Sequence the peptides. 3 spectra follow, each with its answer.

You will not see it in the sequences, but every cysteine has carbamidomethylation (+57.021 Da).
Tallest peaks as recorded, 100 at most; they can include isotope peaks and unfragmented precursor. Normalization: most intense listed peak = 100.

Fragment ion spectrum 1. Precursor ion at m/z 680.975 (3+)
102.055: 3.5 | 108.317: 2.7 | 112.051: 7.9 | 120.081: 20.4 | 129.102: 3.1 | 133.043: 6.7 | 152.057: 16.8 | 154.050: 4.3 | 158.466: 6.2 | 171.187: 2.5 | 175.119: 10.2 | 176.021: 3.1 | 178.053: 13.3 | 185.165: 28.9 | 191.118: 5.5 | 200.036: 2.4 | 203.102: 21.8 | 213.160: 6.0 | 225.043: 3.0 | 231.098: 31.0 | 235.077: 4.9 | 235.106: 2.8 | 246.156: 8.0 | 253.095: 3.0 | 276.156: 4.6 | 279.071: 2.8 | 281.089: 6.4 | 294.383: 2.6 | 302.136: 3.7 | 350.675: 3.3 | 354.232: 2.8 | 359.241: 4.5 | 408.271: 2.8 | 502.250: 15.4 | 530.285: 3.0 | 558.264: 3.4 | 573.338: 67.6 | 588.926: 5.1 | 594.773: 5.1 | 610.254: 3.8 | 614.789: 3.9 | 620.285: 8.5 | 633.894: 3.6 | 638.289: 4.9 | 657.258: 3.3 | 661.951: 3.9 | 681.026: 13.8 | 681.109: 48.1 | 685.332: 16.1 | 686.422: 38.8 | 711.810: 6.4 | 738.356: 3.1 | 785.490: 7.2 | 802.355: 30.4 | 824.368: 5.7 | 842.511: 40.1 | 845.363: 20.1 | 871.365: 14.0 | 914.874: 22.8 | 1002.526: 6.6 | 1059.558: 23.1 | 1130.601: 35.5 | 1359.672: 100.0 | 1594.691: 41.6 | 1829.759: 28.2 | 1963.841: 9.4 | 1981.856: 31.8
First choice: VLSM(+15.99)GDFSTELCGGTHASR
Reliability: 0.90
Next best: -
Identified fragments:
175.119 → y1
685.332 → y7
845.363 → y8
594.773 → y11++
638.289 → y12++
711.810 → y13++
1594.691 → y15
871.365 → y16++
914.874 → y17++
610.254 → y17+++
213.160 → b2
185.165 → a2
102.055 → E immonium
120.081 → F immonium
133.043 → C(cam) immonium

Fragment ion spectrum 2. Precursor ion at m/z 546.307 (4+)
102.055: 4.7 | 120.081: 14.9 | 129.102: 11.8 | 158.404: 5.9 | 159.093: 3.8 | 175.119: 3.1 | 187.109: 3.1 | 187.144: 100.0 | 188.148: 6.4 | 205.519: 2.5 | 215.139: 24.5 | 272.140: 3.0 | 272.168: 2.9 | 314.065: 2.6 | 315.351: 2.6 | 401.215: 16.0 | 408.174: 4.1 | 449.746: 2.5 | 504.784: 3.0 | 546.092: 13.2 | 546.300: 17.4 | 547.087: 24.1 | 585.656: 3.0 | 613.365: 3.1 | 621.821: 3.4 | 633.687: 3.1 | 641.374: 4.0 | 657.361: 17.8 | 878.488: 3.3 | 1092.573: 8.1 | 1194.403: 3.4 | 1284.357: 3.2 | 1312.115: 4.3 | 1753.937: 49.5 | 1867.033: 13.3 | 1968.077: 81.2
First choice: TITIAELRDEKGELLVPER
Reliability: 0.90
Next best: -
Identified fragments:
175.119 → y1
401.215 → y3
613.365 → y5
1753.937 → y15
1867.033 → y16
1968.077 → y17
215.139 → b2
187.144 → a2
102.055 → E immonium
188.148 → a2 M+1

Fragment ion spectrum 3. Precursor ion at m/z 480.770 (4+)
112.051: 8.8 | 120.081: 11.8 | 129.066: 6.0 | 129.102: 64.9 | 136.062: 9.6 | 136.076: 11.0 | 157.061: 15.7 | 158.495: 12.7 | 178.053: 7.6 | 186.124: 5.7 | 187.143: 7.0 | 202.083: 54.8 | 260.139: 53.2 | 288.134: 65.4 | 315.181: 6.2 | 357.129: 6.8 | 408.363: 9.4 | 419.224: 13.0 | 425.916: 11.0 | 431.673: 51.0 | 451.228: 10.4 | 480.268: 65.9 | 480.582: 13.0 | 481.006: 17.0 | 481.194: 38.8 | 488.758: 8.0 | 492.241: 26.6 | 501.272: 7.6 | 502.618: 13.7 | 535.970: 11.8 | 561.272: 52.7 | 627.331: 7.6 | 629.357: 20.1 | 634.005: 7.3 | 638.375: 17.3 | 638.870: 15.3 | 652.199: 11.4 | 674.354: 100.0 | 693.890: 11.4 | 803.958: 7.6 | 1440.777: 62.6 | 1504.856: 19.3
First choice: SNLTTQGLGKKYPIASNK
Reliability: 0.90
Next best: -
Identified fragments:
419.224 → y4
629.357 → y6
315.181 → y6++
638.375 → y12++
425.916 → y12+++
1504.856 → y14
535.970 → y15+++
202.083 → b2
129.102 → y1-H2O
693.890 → y13-NH3++
136.076 → Y immonium

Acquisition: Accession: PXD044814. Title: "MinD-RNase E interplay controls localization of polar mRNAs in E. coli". The sample was prepared from Escherichia coli. The study asks which proteins localize E. coli mRNAs to the cell poles. Polar transcripts tagged with MS2 binding sites, or an untagged binding-site control, were expressed in a minicell-producing strain. Proteins bound to MS2-GFP were pulled down from purified minicells with anti-GFP and identified by LC-MS/MS. Minicells purified and lysed; anti-GFP pull-down of MS2-GFP-bound mRNA-protein complexes; on-bead trypsin digestion, C18 stage tips; nano-UPLC (Easy-nLC1000) 240-min gradient on Q Exactive Plus, HCD; MaxQuant/Perseus analysis. Digest: trypsin. MS used: Q Exactive Plus. The peak lists were processed by MaxQuant, which moves fragments of known charge to their 1+ m/z.